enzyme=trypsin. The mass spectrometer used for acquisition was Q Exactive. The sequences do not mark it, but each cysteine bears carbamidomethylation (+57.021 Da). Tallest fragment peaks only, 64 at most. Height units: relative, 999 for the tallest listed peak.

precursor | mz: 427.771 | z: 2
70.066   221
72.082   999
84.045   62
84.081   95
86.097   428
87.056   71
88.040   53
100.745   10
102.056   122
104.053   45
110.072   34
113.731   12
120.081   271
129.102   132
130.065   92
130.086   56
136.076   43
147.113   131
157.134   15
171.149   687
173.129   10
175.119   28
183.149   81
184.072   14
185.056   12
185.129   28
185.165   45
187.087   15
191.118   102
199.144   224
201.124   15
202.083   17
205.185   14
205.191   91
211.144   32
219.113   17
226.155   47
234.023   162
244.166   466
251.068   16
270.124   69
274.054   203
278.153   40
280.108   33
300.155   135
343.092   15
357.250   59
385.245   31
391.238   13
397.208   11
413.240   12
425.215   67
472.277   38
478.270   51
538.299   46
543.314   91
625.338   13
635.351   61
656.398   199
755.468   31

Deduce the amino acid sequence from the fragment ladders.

Precursor at m/z 427.771 and 2+, hence neutral mass 853.527 Da.

y series, reading in from the C-terminus, initial value water plus a proton (19.018):
y1 147.113: +128.095 = K
y2 244.166: +97.053 = P
y3 357.250: +113.084 = L/I
y4 472.277: +115.027 = D
y5 543.314: +71.037 = A
y6 656.398: +113.084 = L/I
y7 755.468: +99.070 = V
From: last y ion; to: whole peptide (MH+); difference: 99.07 = V

Result: VVIADLPK, 853.527 Da (calculated). Telling L from I takes more than these masses.

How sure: confident, 99%
Ions assigned: 72.08 immonium V, 171.15 a2, 244.17 y2, 86.10 immonium L/I, 199.14 b2, 70.07 immonium P, 656.40 y6, 300.16 int IAD, 129.10 y1-H2O, 147.11 y1, 84.08 immonium K-NH3, 543.31 y5, 183.15 int LP-CO, 357.25 y3, 130.09 y1-NH3, 88.04 immonium D, 226.16 y2-H2O, 472.28 y4, 211.14 int LP, 755.47 y7, 185.13 int IA, 157.13 int IA-CO, 413.24 int IADL, 397.21 int ADLP